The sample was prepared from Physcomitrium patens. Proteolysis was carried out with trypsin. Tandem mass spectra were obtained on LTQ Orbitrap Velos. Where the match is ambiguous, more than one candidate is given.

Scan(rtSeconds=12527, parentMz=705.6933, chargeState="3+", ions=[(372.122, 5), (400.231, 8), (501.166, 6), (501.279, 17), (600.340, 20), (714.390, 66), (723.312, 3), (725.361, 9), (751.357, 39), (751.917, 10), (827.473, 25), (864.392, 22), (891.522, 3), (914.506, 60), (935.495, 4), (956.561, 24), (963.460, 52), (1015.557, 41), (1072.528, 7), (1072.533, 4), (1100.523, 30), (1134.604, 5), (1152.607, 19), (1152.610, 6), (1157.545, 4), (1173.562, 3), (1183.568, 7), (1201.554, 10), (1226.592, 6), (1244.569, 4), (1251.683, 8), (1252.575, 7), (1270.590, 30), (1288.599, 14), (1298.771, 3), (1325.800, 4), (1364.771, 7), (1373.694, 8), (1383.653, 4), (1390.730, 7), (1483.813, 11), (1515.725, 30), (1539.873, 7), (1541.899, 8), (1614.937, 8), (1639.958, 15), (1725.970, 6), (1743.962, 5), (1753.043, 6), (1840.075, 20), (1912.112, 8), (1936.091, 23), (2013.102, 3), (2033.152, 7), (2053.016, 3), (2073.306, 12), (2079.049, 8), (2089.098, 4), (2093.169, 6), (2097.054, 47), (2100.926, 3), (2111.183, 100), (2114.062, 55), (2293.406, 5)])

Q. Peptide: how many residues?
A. A total of 18 residues.

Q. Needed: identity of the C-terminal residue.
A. Arginine, written R.

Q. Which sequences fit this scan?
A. (pyro)-QEMELHLVHTSINVTPQR - secure

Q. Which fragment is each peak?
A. y3 (400.231); y4 (501.279); y6 (714.390); y7 (827.473); y8 (914.506); y9 (1015.557); y10 (1152.610); y11 (1251.683); y12 (1364.771); y15 (1743.962); b3 (372.122); b4 (501.166); b7 (864.392); b8 (963.460); b9 (1100.523); b11 (1288.599); b13 (1515.725); y10-H2O (1134.604); y13-H2O (1483.813); b10-H2O (1183.568); b11-H2O (1270.590); a9 (1072.528)

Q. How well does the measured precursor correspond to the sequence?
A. The computed m/z is 705.6932; the error is therefore +0.1 ppm.

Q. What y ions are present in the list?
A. y3, y4, y6, y7, y8, y9, y10, y11, y12 and y15.